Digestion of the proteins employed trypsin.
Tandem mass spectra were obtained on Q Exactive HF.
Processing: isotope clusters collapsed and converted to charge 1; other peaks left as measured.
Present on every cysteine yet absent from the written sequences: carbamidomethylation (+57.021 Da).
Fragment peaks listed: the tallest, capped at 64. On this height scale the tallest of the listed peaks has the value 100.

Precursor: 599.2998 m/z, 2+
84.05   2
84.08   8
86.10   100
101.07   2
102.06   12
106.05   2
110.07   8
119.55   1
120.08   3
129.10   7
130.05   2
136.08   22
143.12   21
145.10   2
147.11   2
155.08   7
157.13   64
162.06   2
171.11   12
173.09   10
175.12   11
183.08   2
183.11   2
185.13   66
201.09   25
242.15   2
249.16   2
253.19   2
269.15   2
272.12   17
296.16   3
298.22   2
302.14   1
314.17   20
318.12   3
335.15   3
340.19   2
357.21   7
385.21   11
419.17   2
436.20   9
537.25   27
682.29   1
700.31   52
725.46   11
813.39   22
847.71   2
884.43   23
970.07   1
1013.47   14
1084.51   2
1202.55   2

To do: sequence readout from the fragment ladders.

For precursor m/z 599.2998 and charge 2+: neutral mass 1196.585 Da.

y-ion series, C-terminus onward, starting at 19.018 (water plus a proton):
y1 175.12: +156.10 = R
y2 335.15: +160.03 = C(+57.02)
y3 436.20: +101.05 = T
y4 537.25: +101.05 = T
y5 700.31: +163.06 = Y
y6 813.39: +113.08 = L/I
y7 884.43: +71.04 = A
y8 1013.47: +129.04 = E
y9 1084.51: +71.04 = A
Difference between MH+ and the last y ion: 113.08 = L/I

b ladder (N-terminus first), start = proton (1.007):
b2 185.13: +184.12 = perhaps A + L/I (order unknown)
b3 314.17: +129.04 = E
b4 385.21: +71.04 = A

Matched peptide: LAEALYTTCR. Calculated mass: 1196.586 Da. The ladders do not distinguish L from I.

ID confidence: 99%
Annotated peaks:
86.10 → imm. L/I
185.13 → b2+
157.13 → a2+
700.31 → y5+
537.25 → y4+
201.09 → internal-AE
884.43 → y7+
813.39 → y6+
136.08 → imm. Y
314.17 → b3+
272.12 → internal-AEA
1013.47 → y8+
102.06 → imm. E
175.12 → y1+
385.21 → b4+
173.09 → internal-AE-CO
436.20 → y3+
357.21 → a4+
318.12 → y2-NH3+
335.15 → y2+
296.16 → b3-H2O+
84.05 → imm. E-H2O
183.08 → internal-AE-H2O
419.17 → y3-NH3+
1084.51 → y9+
682.29 → y5-H2O+